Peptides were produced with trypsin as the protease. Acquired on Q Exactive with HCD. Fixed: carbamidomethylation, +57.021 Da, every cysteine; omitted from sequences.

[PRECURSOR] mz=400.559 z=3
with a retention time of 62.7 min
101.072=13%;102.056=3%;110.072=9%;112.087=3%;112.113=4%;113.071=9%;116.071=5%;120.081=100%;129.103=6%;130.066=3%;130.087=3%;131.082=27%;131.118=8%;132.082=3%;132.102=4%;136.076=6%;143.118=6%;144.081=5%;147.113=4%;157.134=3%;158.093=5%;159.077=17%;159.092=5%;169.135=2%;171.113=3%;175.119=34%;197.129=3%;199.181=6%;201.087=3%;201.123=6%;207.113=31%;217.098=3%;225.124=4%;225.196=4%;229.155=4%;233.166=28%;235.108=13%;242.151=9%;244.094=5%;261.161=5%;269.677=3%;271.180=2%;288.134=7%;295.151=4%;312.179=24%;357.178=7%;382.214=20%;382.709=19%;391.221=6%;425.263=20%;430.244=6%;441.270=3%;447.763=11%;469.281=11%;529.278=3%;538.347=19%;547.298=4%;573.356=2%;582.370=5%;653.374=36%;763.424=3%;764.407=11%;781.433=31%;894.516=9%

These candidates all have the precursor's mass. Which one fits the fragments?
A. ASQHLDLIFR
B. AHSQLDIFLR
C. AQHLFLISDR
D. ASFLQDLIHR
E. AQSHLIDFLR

D, that is, ASFLQDLIHR. How many b and y ions match? 2 for A, 1 for B, 1 for C, 11 for D and 1 for E.

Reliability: very strong, 99%
Explained peaks:
  175.119 y1 +R
  312.179 y2 +H
  425.263 y3 +I
  538.347 y4 +L
  269.677 y4²⁺
  653.374 y5 +D
  781.433 y6 +Q
  391.221 y6²⁺
  894.516 y7 +L
  447.763 y7²⁺
  159.077 b2 +AS
  158.093 y1-NH3
  295.151 y2-NH3
  261.161 y4-NH3²⁺
  763.424 y6-H2O
  764.407 y6-NH3
  382.214 y6-H2O²⁺
  382.709 y6-NH3²⁺
  288.134 b3-H2O
  529.278 b5-H2O
  131.082 a2
  207.113 int(SF-CO)
  217.098 int(SF-H2O)
  235.108 int(SF)
  242.151 int(LQ)
  244.094 int(QD)
  357.178 int(LQD)
  101.072 immonium Q
  110.072 immonium H
  112.087 immonium R-NH3
  120.081 immonium F